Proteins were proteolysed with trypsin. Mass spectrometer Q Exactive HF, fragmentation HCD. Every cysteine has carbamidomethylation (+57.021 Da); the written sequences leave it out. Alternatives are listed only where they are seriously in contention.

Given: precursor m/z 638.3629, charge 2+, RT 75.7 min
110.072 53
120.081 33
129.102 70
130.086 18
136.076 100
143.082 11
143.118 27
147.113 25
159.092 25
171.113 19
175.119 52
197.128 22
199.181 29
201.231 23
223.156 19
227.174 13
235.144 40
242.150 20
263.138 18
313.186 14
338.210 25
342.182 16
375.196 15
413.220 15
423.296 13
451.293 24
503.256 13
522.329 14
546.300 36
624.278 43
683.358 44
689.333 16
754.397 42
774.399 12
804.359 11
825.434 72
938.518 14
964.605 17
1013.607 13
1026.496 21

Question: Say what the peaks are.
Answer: 175.119 (y1), 546.300 (y5), 683.358 (y6), 342.182 (y6^2+), 754.397 (y7), 825.434 (y8), 413.220 (y8^2+), 938.518 (y9), 338.210 (b3), 451.293 (b4), 522.329 (b5), 197.128 (a2), 423.296 (a4), 110.072 (H immonium)

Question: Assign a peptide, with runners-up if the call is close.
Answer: (-17.03)-QILIAAHGNSLR (firm)

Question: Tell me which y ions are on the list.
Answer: y1, y5, y6, y7, y8 and y9.

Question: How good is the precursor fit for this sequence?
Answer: Theory gives m/z 638.3620; the error is then +1.4 ppm.

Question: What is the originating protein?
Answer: Phosphoglycerate mutase (GEV33_006672, A0A8J6HLC7), residues 181 to 192.